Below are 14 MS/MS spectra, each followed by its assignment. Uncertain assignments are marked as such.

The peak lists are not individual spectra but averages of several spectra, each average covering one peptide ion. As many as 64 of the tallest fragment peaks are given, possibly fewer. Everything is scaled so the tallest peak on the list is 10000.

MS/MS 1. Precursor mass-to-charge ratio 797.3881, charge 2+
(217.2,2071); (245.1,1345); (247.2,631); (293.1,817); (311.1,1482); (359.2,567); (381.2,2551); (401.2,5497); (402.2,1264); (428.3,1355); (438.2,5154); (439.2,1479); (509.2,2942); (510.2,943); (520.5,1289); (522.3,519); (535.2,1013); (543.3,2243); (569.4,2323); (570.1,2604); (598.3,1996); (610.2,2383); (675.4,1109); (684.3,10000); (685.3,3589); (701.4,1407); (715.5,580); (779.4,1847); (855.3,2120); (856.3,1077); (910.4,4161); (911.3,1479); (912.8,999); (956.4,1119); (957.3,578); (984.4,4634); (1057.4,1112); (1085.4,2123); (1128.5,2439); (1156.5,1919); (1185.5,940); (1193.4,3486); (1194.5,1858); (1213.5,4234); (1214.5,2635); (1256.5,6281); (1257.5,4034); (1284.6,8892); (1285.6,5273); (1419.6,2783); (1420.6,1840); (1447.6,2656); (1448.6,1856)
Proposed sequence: MLRPADGNETAGAYK (secure)
Interpreted peaks: y3 381.2 | y4 438.2 | y5 509.2 | y6 610.2 | y9 910.4 | y12 1193.4 | y13^2 675.4 | b2 245.1 | b3 401.2 | b5 569.4 | b6 684.3 | b8 855.3 | b8^2 428.3 | b9 984.4 | b10 1085.4 | b10^2 543.3 | b11 1156.5 | b12 1213.5 | b13 1284.6 | b14 1447.6 | y2-NH3 293.1 | b14-H2O^2 715.5 | a2 217.2 | a9 956.4 | a10 1057.4 | a11 1128.5 | a12 1185.5 | a14 1419.6 | b3 iso1 402.2 | y4 iso1 439.2 | y5 iso1 510.2 | b6 iso1 685.3 | b8 iso1 856.3 | y9 iso1 911.3 | y12 iso1 1194.5 | b12 iso1 1214.5 | b13 iso1 1285.6 | b14 iso1 1448.6

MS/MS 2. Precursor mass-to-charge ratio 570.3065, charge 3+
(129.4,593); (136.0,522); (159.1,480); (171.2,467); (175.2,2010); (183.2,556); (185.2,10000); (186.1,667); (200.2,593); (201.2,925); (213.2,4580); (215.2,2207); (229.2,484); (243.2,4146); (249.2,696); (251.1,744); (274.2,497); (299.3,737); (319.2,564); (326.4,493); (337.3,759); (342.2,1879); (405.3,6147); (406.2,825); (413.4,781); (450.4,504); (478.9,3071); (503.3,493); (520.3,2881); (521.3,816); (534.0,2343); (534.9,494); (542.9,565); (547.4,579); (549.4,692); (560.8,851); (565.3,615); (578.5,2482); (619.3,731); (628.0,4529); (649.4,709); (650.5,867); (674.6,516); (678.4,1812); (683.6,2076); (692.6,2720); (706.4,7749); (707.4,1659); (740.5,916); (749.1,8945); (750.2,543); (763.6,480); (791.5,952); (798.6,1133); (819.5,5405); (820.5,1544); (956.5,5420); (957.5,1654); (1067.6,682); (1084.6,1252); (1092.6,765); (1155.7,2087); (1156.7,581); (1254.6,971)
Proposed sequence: LVLEVAQHLGEN[Deamidated]MVR (secure)
Interpreted peaks: y1 175.2 | y2 274.2 | y3 405.3 | y4 520.3 | y5 649.4 | y6 706.4 | y7 819.5 | y8 956.5 | y8^2 478.9 | y9 1084.6 | y9^2 542.9 | y10 1155.7 | y10^2 578.5 | y11 1254.6 | y11^2 628.0 | y12^2 692.6 | y13^2 749.1 | y14^2 798.6 | b2 213.2 | b3 326.4 | y4-NH3 503.3 | y9-NH3 1067.6 | y9-H2O^2 534.0 | y12-H2O^2 683.6 | a2 185.2 | y3 iso1 406.2 | y4 iso1 521.3 | y6 iso1 707.4 | y7 iso1 820.5 | y8 iso1 957.5 | y10 iso1 1156.7

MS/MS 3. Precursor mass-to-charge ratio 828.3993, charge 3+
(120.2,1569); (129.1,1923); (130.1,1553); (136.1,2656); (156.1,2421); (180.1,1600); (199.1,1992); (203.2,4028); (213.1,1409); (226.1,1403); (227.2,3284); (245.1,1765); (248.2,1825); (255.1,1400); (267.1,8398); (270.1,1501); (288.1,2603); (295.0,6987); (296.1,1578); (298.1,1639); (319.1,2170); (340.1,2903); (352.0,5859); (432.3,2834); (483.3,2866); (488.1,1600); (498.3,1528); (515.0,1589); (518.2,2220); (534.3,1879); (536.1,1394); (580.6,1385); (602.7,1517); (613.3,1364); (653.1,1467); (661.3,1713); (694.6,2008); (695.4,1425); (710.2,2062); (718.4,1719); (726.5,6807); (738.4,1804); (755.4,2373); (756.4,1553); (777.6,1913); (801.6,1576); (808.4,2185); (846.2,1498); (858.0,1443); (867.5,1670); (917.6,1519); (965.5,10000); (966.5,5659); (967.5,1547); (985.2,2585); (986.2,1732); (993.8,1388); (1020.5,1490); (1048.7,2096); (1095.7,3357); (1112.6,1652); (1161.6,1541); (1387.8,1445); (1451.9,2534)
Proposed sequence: M[Oxidation]FGYATDETPELM[Oxidation]PLSHVLATK (secure)
Interpreted peaks: y2 248.2 | y3 319.1 | y4 432.3 | y7 755.4 | y9 965.5 | y9^2 483.3 | y10 1112.6 | y11^2 613.3 | y13 1451.9 | y13^2 726.5 | y18^2 985.2 | b2 295.0 | b3 352.0 | b4 515.0 | b14^2 808.4 | y1-H2O 129.1 | a2 267.1 | imm Y 136.1 | y9 iso1 966.5

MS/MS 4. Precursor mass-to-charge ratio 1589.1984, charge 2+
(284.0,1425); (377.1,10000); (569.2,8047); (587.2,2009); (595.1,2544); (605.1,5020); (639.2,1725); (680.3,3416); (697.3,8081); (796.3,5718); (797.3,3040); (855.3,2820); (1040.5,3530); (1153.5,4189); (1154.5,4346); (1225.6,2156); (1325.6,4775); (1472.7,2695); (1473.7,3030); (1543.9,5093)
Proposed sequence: NDM[Oxidation]VEYFGEQ[Deamidated]LSGFAFTANGWVQSYGSR (uncertain); NDM[Oxidation]VEYFGEQLSGFAFTAN[Deamidated]GWVQSYGSR (outside chance)
Interpreted peaks under the best match: y5 569.2 | y6 697.3 | y7 796.3 | y10 1153.5 | y12 1325.6 | y13 1472.7 | y14 1543.9 | b3 377.1 | b5 605.1 | y6-NH3 680.3 | b5-H2O 587.2 | y7 iso1 797.3 | y13 iso1 1473.7

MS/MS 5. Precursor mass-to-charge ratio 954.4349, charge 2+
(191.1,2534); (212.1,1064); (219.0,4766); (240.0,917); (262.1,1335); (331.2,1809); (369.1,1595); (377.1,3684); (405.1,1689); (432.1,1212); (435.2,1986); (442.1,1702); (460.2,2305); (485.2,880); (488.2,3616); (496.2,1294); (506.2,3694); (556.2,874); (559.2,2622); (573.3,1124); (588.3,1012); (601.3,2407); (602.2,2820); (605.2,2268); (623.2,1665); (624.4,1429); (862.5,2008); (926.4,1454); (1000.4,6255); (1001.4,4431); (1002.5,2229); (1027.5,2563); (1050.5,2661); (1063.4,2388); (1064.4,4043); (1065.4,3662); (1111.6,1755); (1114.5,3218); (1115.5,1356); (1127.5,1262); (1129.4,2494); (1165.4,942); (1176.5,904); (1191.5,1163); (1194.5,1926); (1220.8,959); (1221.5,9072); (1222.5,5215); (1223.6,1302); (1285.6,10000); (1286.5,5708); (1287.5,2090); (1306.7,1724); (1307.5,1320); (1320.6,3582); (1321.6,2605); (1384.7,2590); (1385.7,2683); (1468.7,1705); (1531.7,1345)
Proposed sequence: M[Oxidation]AGTFVGNSTSIQEM[Oxidation]FR (probable)
Interpreted peaks: y7 926.4 | y8 1027.5 | y9 1114.5 | y11 1285.6 | y12 1384.7 | y13 1531.7 | b2 219.0 | b4 377.1 | b6 623.2 | b5-H2O 506.2 | b6-H2O 605.2 | b12-NH3 1165.4 | a2 191.1 | a5 496.2 | y9 iso1 1115.5 | y11 iso1 1286.5 | y12 iso1 1385.7

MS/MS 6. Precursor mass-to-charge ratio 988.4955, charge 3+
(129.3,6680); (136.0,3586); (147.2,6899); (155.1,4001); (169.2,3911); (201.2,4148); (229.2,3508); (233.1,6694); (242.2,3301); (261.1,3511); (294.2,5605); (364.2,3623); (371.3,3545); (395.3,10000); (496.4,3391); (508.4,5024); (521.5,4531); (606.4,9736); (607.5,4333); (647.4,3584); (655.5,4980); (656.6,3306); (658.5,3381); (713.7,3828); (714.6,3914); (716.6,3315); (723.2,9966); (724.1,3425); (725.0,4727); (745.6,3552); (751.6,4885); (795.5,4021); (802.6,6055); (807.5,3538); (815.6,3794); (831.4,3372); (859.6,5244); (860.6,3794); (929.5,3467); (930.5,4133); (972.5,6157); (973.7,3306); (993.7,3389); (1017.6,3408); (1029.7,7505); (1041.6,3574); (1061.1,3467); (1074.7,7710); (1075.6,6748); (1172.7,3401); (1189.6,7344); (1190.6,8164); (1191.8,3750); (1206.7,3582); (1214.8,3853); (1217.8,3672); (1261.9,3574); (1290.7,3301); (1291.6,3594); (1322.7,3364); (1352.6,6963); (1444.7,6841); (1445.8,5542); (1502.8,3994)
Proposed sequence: LLHNQPGVLSMANSGPGTN[Deamidated]GSQFFITFK (secure)
Interpreted peaks: y1 147.2 | y2 294.2 | y3 395.3 | y4 508.4 | y5 655.5 | y6 802.6 | y7 930.5 | y8 1017.6 | y9 1074.7 | y10 1189.6 | y11 1290.7 | y13 1444.7 | y14^2 751.6 | b3 364.2 | b5 606.4 | b8 859.6 | b9 972.5 | b11 1190.6 | b10-H2O 1041.6 | b11-H2O 1172.7 | b5 iso1 607.5 | b9 iso1 973.7 | b11 iso1 1191.8 | y13 iso1 1445.8

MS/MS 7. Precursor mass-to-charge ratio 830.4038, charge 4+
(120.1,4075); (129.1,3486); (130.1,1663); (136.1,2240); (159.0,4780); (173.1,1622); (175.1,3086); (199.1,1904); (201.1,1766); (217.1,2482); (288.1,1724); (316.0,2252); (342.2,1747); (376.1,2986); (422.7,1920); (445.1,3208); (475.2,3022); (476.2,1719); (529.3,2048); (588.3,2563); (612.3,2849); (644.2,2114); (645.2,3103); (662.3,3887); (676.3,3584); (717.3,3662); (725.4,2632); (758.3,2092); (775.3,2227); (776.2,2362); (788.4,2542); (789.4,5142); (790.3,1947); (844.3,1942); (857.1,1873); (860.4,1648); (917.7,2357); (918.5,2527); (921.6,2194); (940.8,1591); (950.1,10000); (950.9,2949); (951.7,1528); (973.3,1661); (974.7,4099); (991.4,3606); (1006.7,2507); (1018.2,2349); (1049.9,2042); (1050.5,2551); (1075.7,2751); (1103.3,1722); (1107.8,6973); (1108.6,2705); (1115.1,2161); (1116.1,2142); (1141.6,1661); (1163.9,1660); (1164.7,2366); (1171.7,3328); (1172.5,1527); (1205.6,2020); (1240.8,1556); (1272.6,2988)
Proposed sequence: Q[Deamidated]AFDEAISELDSLGEESYKDSTLIM[Oxidation]QLLR (secure)
Interpreted peaks: y1 175.1 | y2 288.1 | y4 529.3 | y5 676.3 | y6 789.4 | y10 1205.6 | y14^2 857.1 | y15^2 921.6 | y16^2 950.1 | y17^2 1006.7 | y18^2 1050.5 | y19^2 1107.8 | y26^3 991.4 | b2 201.1 | b7 776.2 | b20^2 1115.1 | b4-H2O 445.1 | b6-H2O 645.2 | b7-H2O 758.3 | a2 173.1 | imm F 120.1 | imm Y 136.1 | y6 iso1 790.3

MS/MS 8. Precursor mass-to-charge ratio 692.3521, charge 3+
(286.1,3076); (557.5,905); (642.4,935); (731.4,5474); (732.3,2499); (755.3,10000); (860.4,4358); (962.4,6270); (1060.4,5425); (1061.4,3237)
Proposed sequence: LLHPFM[Oxidation]PYVTEELWQR (probable)
Interpreted peaks: y5 731.4 | y6 860.4 | y8 1060.4 | b6 755.3 | b9^2 557.5 | y2-NH3 286.1 | y5 iso1 732.3 | y8 iso1 1061.4

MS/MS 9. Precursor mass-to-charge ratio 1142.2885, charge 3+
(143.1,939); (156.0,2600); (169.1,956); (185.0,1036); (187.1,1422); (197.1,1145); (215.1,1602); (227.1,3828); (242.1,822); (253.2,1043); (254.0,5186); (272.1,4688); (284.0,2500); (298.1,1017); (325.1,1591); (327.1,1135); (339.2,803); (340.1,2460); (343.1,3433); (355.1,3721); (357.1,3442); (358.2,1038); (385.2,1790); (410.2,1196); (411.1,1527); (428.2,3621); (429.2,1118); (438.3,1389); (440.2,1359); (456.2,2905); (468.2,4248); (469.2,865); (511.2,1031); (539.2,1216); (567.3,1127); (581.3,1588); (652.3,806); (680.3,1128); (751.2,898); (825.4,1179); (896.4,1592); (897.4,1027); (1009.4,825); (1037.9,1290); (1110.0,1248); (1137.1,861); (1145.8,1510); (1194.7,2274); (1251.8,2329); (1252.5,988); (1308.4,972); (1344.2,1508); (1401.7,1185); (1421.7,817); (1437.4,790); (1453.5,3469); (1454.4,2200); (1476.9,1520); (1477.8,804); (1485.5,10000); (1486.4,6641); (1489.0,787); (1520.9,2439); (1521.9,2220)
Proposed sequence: LTGLAPADAILVASSILHM[Oxidation]LNLANLAEEVQIAH (secure)
Interpreted peaks: y1 156.0 | y2 227.1 | y3 340.1 | y4 468.2 | y5 567.3 | y7 825.4 | y8 896.4 | y9 1009.4 | y11 1194.7 | y13 1421.7 | y20^2 1110.0 | y21^2 1145.8 | y23^2 1251.8 | y24^2 1308.4 | y25^2 1344.2 | y26^2 1401.7 | y28^2 1485.5 | y29^2 1520.9 | b2 215.1 | b3 272.1 | b4 385.2 | b5 456.2 | b2-H2O 197.1 | b3-H2O 254.0 | b5-H2O 438.3 | a2 187.1 | a5 428.2 | y4 iso1 469.2 | y8 iso1 897.4

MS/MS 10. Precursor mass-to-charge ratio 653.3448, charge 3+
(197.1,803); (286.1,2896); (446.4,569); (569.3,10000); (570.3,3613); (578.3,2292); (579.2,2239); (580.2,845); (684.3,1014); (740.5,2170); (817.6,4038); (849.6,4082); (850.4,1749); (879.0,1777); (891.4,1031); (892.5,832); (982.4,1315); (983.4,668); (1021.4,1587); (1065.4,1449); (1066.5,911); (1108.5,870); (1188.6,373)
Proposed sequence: M[Oxidation]IM[Oxidation]ATNRPDVLDPALLR (probable)
Interpreted peaks: y5 569.3 | y6 684.3 | y10 1108.5 | y13^2 740.5 | y15^2 849.6 | y5 iso1 570.3

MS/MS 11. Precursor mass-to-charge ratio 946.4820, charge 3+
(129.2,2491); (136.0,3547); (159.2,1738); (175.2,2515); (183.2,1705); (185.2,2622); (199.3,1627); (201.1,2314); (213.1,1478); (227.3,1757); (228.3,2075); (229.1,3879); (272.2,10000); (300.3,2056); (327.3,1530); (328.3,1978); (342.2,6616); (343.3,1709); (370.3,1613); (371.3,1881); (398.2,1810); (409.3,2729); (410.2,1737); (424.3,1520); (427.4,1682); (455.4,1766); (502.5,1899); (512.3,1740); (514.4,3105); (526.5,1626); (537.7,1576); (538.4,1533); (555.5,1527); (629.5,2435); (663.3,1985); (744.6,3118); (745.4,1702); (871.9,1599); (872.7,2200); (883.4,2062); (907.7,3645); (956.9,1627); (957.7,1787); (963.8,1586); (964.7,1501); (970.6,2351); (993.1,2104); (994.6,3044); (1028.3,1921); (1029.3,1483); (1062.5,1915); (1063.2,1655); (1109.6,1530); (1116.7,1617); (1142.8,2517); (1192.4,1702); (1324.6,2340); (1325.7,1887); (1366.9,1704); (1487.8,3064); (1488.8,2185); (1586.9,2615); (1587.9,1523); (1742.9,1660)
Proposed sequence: LDILVNNAAVAGVVYSQ[Deamidated]DHLDDLEPR (outside chance); LDILVNN[Deamidated]AAVAGVVYSQDHLDDLEPR (outside chance); LDILVN[Deamidated]NAAVAGVVYSQDHLDDLEPR (outside chance)
Interpreted peaks under the best match: y1 175.2 | y2 272.2 | y4 514.4 | y5 629.5 | y6 744.6 | y8 994.6 | y9 1109.6 | y9^2 555.5 | y11 1325.7 | y11^2 663.3 | y15^2 872.7 | y16^2 907.7 | y17^2 957.7 | y18^2 993.1 | y21^2 1142.8 | y22^2 1192.4 | b2 229.1 | b3 342.2 | b4 455.4 | b4^2 228.3 | b10^2 512.3 | a5 526.5 | a2 or y3^2 201.1 | b8^2 or a4 427.4 | imm Y 136.0 | y6 iso1 745.4

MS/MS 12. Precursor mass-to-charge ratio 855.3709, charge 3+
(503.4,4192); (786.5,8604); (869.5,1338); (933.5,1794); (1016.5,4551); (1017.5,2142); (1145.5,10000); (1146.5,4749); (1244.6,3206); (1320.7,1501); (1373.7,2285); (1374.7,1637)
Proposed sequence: RDVEEEEEEVEEEM[Oxidation]PWIQDK (probable)
Interpreted peaks: y4 503.4 | y6 786.5 | y7 933.5 | y10 1320.7 | b8 1016.5 | b9 1145.5 | b10 1244.6 | b11 1373.7 | b7-H2O 869.5 | b8 iso1 1017.5 | b9 iso1 1146.5 | b11 iso1 1374.7

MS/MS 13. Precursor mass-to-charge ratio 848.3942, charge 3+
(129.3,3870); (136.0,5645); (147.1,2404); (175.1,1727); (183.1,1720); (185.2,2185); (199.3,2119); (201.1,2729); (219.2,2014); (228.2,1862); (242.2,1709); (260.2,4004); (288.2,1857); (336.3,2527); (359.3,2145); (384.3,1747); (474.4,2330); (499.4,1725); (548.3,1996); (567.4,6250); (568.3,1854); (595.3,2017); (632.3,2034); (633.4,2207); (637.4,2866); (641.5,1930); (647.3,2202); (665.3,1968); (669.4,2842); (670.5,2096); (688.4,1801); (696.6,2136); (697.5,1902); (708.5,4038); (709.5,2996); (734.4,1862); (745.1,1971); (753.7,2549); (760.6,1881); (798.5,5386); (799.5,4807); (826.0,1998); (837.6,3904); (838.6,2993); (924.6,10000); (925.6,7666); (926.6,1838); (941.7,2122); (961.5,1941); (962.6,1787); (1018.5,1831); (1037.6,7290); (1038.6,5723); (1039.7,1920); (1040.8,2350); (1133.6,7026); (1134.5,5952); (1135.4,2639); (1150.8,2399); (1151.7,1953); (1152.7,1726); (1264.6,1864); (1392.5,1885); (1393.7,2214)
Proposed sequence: M[Oxidation]VHN[Deamidated]GIEYGDMQ[Deamidated]LISEAYDVLK (secure)
Interpreted peaks: y1 147.1 | y2 260.2 | y3 359.3 | y4 474.4 | y5 637.4 | y6 708.5 | y7 837.6 | y8 924.6 | y9 1037.6 | y10 1150.8 | b3 384.3 | b4 499.4 | b6 669.4 | b7 798.5 | b8 961.5 | b9 1018.5 | b10 1133.6 | b10^2 567.4 | b11 1264.6 | b12 1393.7 | y2-H2O 242.2 | b12-H2O^2 688.4 | b13-H2O^2 745.1 | a2 219.2 | imm Y 136.0 | y9 iso1 1038.6 | b10 iso1 1134.5 | y10 iso1 1151.7

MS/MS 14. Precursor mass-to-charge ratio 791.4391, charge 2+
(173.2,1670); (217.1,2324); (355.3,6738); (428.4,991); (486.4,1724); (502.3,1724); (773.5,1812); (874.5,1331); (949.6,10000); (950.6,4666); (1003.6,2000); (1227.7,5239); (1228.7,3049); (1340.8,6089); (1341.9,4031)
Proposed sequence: QLLMFSATFPVTVK (probable)
Interpreted peaks: y9 949.6 | y11 1227.7 | y12 1340.8 | b3 355.3 | b4 486.4 | y4-H2O 428.4 | b8-H2O 874.5 | b7-H2O or y7-H2O 773.5 | y9 iso1 950.6 | y11 iso1 1228.7 | y12 iso1 1341.9

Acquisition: The sample was taken from Zea mays. Ion dissociation was performed by HCD. MS2 resolution: low (0.5 m/z tolerance).